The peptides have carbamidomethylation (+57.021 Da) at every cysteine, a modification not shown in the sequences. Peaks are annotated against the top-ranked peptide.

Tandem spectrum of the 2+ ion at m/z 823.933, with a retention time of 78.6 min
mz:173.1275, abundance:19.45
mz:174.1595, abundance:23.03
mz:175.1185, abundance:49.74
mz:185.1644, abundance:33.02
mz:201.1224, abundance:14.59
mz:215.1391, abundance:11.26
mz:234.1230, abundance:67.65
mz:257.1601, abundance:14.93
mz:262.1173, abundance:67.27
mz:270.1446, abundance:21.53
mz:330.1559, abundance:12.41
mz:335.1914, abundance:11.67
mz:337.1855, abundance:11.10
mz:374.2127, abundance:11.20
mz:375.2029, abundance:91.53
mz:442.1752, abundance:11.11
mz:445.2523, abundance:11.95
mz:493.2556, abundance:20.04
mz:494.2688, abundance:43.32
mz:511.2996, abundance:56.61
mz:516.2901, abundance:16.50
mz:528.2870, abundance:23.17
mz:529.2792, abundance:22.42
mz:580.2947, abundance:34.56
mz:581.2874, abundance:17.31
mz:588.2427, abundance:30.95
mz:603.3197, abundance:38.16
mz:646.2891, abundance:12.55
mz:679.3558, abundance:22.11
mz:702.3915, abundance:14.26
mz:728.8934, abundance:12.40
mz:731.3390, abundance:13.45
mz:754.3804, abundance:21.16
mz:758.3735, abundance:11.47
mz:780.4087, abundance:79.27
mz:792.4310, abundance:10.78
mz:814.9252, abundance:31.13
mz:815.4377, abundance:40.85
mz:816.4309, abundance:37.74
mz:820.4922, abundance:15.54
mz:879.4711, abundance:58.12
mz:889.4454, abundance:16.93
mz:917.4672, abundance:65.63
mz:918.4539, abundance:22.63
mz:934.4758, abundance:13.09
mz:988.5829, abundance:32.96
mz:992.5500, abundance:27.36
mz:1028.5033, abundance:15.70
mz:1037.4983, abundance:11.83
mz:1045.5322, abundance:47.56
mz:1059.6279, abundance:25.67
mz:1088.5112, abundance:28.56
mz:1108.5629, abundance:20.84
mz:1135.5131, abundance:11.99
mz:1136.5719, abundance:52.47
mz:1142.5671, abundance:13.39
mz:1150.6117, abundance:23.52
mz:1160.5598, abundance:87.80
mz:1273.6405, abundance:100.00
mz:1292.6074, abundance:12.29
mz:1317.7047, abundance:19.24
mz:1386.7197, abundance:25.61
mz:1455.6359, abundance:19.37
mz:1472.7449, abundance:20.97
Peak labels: 175.1185 -> y_1+, 511.2996 -> y_5+, 820.4922 -> y_8+, 988.5829 -> y_10+, 1059.6279 -> y_11+, 1317.7047 -> y_13+, 330.1559 -> b_2+, 588.2427 -> b_4+, 1037.4983 -> b_9+, 1136.5719 -> b_10+, 1472.7449 -> b_14+, 494.2688 -> y_5-NH3+, 728.8934 -> y_14-NH3++, 442.1752 -> b_3-NH3+, 814.9252 -> prec-H2O++, 337.1855 -> int(APAP)
Interpretation: (+42.01)-MREEAPAPLVPPAAR (very high)
Mods: acetylation on the N-terminus; Calculated monoisotopic mass: 1645.8610 Da; Bonds covered: 7 of 14; Stretches of unproven order: M1-R2, P6-A7, P8-L9, P11-A14

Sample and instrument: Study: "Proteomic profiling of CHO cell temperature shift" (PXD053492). Biological source: Cricetulus griseus. Conditions of this sample: strain: CHO-K1 (monoclonal antibody producing); material: cells; medium: SFM-II; treatment: temperature shift to 31 °C. Protease: trypsin. The spectra come from Orbitrap Eclipse, and fragmentation was by HCD.